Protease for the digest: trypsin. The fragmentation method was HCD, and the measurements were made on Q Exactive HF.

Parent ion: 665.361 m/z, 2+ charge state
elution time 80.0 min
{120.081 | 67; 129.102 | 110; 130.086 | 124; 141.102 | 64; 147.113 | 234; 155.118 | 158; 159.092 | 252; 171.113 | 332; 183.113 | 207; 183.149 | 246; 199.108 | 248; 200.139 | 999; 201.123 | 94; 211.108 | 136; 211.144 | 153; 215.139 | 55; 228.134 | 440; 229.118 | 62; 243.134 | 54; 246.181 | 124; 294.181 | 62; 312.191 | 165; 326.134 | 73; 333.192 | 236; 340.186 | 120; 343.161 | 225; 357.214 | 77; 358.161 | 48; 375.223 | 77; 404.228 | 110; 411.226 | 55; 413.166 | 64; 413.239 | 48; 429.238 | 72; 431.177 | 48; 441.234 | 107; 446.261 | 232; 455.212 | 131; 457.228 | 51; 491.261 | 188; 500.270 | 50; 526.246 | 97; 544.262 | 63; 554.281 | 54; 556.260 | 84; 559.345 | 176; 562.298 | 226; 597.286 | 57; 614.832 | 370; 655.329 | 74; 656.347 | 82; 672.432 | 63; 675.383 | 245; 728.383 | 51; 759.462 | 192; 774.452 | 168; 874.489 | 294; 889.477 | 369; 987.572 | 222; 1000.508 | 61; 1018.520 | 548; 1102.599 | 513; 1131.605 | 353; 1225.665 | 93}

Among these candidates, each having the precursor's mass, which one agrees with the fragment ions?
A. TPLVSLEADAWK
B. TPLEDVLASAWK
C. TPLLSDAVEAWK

Final answer: B, TPLEDVLASAWK. b and y ion matches: 8 for A, 16 for B and 8 for C.

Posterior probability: 0.90
Fragment ions: y1 +K at 147.113, y2 +W at 333.192, y3 +A at 404.228, y4 +S at 491.261, y5 +A at 562.298, y6 +L at 675.383, y7 +V at 774.452, y8 +D at 889.477, y9 +E at 1018.520, y10 +L at 1131.605, y11^2 +P at 614.832, b2 +TP at 199.108, b3 +L at 312.191, b4 +E at 441.234, b5 +D at 556.260, b6 +V at 655.329, y1-18 at 129.102, y1-17 at 130.086, y9-18 at 1000.508, b3-18 at 294.181, a2 at 171.113, a4 at 413.239, precursor-18^2 at 656.347, internal PL-28 at 183.149, internal PL at 211.144, internal LE-28 at 215.139, internal LE at 243.134, internal PLE at 340.186, internal LED at 358.161, internal PLED at 455.212, internal LEDV at 457.228, internal PLEDV at 554.281, W immonium at 159.092